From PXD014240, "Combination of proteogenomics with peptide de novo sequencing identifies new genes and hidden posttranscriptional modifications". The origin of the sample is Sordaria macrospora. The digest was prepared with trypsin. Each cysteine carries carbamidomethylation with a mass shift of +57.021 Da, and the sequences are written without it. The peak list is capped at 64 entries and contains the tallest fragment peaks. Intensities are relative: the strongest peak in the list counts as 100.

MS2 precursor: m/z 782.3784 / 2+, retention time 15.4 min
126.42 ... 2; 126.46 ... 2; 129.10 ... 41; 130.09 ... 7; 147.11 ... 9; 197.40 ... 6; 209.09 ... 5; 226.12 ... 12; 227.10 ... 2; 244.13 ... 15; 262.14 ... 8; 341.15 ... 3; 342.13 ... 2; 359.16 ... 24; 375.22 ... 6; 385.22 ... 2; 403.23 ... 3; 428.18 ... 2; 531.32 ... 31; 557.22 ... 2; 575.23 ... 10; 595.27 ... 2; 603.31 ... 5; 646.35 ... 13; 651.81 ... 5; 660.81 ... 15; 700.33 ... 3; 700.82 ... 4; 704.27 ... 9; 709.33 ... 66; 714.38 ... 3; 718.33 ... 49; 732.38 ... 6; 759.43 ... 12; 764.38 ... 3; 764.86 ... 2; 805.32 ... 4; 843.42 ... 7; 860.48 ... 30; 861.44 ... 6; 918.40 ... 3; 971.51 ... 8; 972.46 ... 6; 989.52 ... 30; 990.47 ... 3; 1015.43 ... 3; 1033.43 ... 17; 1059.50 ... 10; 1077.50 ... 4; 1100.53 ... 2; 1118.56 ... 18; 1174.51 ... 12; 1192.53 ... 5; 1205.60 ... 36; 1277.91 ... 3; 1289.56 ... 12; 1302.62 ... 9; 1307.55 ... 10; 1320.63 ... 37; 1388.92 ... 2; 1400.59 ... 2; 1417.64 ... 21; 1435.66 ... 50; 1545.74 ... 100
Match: KDDSEETLDRLDK, probability 0.99
Calculated mass: 1562.7424 Da
Error: -0.1 ppm
Matched intensity: 74%
Backbone bonds with an ion: 12 of 12
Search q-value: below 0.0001
From protein: Probable endonuclease LCL3 (SMACR_05033, A0A8S9A2R0)
Location: 111-123
What each peak is:
* 709.33 = b12(2+)
* 1435.66 = y12
* 718.33 = y12(2+)
* 129.10 = y1-H2O
* 1320.63 = y11
* 1205.60 = y10
* 531.32 = y4
* 860.48 = y7
* 989.52 = y8
* 359.16 = b3
* 1417.64 = b12
* 1118.56 = y9
* 1033.43 = b9
* 660.81 = y11(2+)
* 244.13 = b2
* 646.35 = y5
* 226.12 = b2-H2O
* 759.43 = y6
* 575.23 = b5
* 1302.62 = b11
* 147.11 = y1
* 704.27 = b6
* 262.14 = y2
* 971.51 = y8-H2O
* 130.09 = y1-NH3
* 375.22 = y3
* 651.81 = b11(2+)
* 603.31 = y10(2+)
* 805.32 = b7
* 700.82 = b12-NH3(2+)
* 1015.43 = b9-H2O
* 918.40 = b8
* 341.15 = b3-H2O
* 342.13 = b3-NH3
* 557.22 = b5-H2O
* 385.22 = internal-LDR
* 428.18 = b4-H2O
* 595.27 = b10(2+)
* 227.10 = b2-NH3